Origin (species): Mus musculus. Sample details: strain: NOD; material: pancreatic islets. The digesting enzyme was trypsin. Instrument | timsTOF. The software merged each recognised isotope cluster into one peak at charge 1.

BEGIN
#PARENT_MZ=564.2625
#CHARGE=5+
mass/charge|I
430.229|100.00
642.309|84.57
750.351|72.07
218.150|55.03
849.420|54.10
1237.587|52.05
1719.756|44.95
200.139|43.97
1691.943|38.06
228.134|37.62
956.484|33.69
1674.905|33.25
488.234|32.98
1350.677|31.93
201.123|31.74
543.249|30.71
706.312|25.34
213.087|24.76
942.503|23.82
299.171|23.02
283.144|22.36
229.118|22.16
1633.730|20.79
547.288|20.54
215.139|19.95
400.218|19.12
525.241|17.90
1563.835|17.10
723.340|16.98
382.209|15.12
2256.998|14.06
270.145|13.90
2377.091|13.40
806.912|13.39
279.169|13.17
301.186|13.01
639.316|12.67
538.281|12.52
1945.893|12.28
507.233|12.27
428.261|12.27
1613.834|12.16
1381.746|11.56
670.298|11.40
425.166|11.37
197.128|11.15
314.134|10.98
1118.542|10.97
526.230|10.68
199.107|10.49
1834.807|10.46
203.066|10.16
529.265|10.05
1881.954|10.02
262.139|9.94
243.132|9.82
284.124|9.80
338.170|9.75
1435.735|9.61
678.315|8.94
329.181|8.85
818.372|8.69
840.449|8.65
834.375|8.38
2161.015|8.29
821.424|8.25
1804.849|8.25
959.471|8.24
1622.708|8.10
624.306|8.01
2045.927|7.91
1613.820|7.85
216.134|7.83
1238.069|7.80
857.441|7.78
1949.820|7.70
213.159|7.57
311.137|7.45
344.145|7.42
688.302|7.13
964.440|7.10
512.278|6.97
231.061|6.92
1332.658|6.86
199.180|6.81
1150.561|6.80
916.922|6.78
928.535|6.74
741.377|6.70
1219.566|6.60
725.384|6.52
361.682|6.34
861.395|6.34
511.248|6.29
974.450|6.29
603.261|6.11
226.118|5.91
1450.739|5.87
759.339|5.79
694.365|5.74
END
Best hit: IDDPTDSKPEDWD(cam)KPEHIPDPDAK (10%); or IDDPTDSKPED(cam)WDKPEHIPDPDAK (10%); or IDDPTDSKPEDWDK(cam)PEHIPDPDAK (10%); or IDDPTDSKPE(cam)DWDKPEHIPDPDAK (5%); or something unlisted (65%)
Observed mass: 2816.276 Da
Marked peaks under the best match:
200.139 → y2-H2O
201.123 → a2
218.150 → y2
229.118 → b2
284.124 → int PDA
314.134 → int DPT
344.145 → b3
425.166 → int PDPD
430.229 → y4
511.248 → y9 2+
642.309 → y6
688.302 → b17 3+
964.440 → y16-H2O 2+
1118.542 → y10
1237.587 → y21 2+
1945.893 → y16
2161.015 → y18
2377.091 → y20